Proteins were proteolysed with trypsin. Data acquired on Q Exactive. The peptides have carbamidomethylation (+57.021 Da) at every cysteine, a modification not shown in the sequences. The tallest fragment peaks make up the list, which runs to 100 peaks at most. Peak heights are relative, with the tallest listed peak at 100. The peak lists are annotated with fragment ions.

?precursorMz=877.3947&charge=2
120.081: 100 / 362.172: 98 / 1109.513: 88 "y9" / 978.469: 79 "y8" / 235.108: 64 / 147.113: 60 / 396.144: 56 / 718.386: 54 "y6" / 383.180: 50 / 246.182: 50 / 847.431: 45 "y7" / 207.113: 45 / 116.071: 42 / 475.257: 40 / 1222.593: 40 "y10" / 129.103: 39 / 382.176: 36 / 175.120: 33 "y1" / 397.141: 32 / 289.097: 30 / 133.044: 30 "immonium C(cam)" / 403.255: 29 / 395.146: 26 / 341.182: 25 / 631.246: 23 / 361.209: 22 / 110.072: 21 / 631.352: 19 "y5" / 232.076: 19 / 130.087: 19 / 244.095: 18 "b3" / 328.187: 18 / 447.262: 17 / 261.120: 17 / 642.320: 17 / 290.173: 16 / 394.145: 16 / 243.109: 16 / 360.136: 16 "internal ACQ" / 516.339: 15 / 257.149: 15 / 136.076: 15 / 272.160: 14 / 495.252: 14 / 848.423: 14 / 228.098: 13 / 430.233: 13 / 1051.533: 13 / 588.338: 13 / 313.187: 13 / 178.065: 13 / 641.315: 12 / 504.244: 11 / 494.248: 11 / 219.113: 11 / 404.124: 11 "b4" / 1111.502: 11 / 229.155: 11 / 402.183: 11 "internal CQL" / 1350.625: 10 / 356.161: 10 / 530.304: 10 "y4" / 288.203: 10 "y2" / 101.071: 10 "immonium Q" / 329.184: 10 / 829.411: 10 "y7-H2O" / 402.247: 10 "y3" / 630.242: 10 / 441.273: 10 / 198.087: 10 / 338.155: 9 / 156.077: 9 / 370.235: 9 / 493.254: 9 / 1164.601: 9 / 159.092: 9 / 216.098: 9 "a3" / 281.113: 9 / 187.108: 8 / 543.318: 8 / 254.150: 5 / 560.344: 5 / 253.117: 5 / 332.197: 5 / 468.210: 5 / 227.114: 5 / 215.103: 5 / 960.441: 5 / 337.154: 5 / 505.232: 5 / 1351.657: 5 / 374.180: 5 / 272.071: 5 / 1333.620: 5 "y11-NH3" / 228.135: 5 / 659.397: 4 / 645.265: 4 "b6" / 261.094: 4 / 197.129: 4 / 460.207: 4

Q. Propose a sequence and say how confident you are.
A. GDACQLMMESTQNLR, probability 90%

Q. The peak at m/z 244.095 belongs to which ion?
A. The annotation at m/z 244.095 is b3, which stands for the first 3 residues (GDA), charge 1+.

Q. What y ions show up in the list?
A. y1, y2, y3, y4, y5, y6, y7, y8, y9 and y10.

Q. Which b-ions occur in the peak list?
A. b3, b4 and b6.

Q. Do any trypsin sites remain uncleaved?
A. No.